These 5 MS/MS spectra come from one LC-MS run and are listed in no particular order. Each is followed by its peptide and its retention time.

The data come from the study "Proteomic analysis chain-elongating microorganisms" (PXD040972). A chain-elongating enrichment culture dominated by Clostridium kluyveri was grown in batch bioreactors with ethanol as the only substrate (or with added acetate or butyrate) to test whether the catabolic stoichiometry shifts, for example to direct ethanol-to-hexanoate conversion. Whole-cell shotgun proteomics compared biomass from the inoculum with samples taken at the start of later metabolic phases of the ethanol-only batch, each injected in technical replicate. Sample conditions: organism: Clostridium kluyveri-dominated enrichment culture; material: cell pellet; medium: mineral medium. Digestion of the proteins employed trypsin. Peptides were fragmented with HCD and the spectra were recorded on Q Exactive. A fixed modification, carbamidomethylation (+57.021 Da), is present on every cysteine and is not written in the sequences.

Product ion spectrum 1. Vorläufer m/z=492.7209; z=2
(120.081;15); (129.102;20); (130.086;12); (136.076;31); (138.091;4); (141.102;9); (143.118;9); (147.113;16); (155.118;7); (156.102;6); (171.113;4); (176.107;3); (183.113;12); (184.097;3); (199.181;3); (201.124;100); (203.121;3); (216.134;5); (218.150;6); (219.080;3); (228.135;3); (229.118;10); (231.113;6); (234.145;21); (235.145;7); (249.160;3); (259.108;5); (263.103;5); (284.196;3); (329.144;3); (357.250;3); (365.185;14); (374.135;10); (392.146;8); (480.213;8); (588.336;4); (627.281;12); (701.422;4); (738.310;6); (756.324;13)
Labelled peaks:
y1	147.113
y2	234.145
y3	365.185
y4	480.213
y5	627.281
y6	756.324
b2	229.118
y1-H2O	129.102
y1-NH3	130.086
y2-H2O	216.134
y6-H2O	738.310
a2	201.124
internal MS	219.080
internal FD	263.103
internal EFD-H2O	374.135
internal EFD	392.146
immonium F	120.081
Best match: DLEFDMSK
Assignment confidence: 99%
RT (min): 63.7

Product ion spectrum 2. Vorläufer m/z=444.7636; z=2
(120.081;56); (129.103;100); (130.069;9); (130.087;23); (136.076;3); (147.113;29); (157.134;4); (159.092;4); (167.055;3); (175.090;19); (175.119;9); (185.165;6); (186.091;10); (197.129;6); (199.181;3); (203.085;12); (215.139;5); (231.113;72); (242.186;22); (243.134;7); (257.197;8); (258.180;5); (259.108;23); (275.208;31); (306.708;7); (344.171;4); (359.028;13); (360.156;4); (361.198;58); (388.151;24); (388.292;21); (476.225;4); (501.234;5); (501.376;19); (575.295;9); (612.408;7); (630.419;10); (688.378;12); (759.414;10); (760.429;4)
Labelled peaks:
y1	147.113
y2	275.208
y3	388.292
y4	501.376
y5	630.419
b2	259.108
b3	388.151
b4	501.234
y1-H2O	129.103
y1-NH3	130.087
y2-H2O	257.197
y2-NH3	258.180
y5-H2O	612.408
y5-H2O²⁺	306.708
a2	231.113
a3	360.156
internal EL-CO	215.139
internal LK	242.186
internal EL	243.134
immonium F	120.081
Best match: (pyro)-QFELLKK
Assignment confidence: 98%
Looks chimeric with: MAIVDWR, charge 2, m/z 445.73; its peaks: y1 175.119, b2 203.085, y2 361.198, y3 476.225, y4 575.295, y5 688.378, y6 759.414
RT (min): 67.9

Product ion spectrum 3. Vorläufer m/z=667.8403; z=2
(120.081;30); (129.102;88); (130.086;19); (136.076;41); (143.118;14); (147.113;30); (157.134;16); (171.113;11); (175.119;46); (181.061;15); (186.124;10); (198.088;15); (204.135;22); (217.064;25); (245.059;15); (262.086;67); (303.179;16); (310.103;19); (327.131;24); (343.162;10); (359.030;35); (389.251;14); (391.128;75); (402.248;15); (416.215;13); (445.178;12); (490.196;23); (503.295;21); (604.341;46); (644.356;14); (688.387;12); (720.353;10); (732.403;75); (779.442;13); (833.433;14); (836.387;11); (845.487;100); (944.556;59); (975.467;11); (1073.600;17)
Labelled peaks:
y1	175.119
y3	303.179
y4	402.248
y5	503.295
y6	604.341
y7	732.403
y8	845.487
y9	944.556
y10	1073.600
b2	262.086
b3	391.128
b4	490.196
b2-CH4SO	198.088
b2-NH3	245.059
b3-CH4SO	327.131
internal VA-CO	143.118
internal VA	171.113
internal NEV	343.162
Best match: M(ox)NEVIQTTVAGR
Assignment confidence: 99%
RT (min): 37.1

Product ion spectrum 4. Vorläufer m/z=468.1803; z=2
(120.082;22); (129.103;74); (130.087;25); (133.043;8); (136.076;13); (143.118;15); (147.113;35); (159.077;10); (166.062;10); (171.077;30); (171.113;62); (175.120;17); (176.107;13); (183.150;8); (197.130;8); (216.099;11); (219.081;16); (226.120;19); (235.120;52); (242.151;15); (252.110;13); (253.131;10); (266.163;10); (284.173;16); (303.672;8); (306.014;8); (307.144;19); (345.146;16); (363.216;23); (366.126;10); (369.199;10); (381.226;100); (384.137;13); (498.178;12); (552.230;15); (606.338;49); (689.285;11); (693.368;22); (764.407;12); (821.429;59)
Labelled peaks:
y1	147.113
y2	307.144
y4	552.230
y5	689.285
y5²⁺	345.146
b3	384.137
b4	498.178
y1-H2O	129.103
y1-NH3	130.087
b3-H2O	366.126
a2	219.081
immonium C(cam)	133.043
Best match: DMHNMCK
Assignment confidence: 99%
Looks chimeric with: IGASPQPHK, charge 2, m/z 467.76; its peaks: b2 171.113, b3 242.151, y2 284.173, y3 381.226, y5 606.338, y6 693.368, y7 764.407, y8 821.429
RT (min): 4.3

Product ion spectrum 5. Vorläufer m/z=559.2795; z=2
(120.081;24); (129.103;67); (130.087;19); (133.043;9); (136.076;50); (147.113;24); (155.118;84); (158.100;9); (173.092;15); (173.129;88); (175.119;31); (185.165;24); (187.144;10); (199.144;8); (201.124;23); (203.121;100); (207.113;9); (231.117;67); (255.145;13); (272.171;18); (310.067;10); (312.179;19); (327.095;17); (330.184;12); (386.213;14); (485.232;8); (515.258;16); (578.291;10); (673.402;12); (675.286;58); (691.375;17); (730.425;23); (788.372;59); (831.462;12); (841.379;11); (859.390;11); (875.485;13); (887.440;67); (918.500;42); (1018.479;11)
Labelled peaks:
y1	175.119
y2	272.171
y3	386.213
y4	515.258
y5	675.286
y6	788.372
y7	887.440
y8	1018.479
b2	231.117
b3	330.184
y2-NH3	255.145
a2	203.121
immonium C(cam)	133.043
Best match: VMVICENPR
Assignment confidence: 99%
RT (min): 37.5